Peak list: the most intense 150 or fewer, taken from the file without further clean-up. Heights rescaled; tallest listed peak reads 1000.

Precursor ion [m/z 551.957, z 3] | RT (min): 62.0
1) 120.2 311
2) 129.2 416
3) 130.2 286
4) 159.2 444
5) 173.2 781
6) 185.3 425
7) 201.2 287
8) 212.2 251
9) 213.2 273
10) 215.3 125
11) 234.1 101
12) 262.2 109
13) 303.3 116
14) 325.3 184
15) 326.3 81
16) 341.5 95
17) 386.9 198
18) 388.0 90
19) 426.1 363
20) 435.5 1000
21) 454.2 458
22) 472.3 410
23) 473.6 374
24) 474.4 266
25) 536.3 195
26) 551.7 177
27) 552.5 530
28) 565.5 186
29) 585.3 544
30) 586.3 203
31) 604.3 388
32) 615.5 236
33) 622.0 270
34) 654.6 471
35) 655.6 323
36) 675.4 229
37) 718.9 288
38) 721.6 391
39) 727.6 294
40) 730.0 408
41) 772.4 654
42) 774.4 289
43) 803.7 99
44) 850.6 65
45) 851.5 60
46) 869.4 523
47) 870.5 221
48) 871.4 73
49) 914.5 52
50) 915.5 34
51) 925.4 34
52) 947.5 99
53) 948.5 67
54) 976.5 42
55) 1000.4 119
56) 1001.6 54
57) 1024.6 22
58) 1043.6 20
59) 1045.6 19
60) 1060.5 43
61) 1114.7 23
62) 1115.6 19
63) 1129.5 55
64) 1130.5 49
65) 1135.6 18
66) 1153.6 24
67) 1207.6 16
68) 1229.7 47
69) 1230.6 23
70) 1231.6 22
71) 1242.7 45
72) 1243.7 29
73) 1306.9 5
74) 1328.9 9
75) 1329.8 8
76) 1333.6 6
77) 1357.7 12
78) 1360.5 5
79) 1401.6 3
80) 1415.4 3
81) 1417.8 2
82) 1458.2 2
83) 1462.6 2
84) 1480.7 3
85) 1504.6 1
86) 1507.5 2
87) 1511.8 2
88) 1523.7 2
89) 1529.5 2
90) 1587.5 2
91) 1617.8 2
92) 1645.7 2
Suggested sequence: SIPNLEMPPASSPVSK (99%)
Modified residues: none
Chemical formula: C72H120N18O24S
Theoretical neutral mass: 1652.8444 Da
Intensity explained: 41%
Order not fixed by the main ion series: S1-I2, P3-N4, S11-V14, S15-K16
Fragment matches: 234.1 (y2); 604.3 (y6); 675.4 (y7); 772.4 (y8); 386.9 (y8++); 869.4 (y9); 435.5 (y9++); 1000.4 (y10); 1129.5 (y11); 565.5 (y11++); 1242.7 (y12); 622.0 (y12++); 727.6 (y14++); 201.2 (b2); 654.6 (b6); 129.2 (y1-H2O); 173.2 (a2); 870.5 (y9 isotope); 1001.6 (y10 isotope); 1130.5 (y11 isotope); 1243.7 (y12 isotope)

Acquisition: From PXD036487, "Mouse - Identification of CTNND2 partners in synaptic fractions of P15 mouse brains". The sample derives from Mus musculus. Conditions of this sample: strain: Swiss; material: brain synaptic membrane fraction; time: postnatal day 15. Proteolysis: trypsin. Instrument and fragmentation method: Orbitrap Fusion, HCD. Fragment m/z values are accurate only to about 0.5.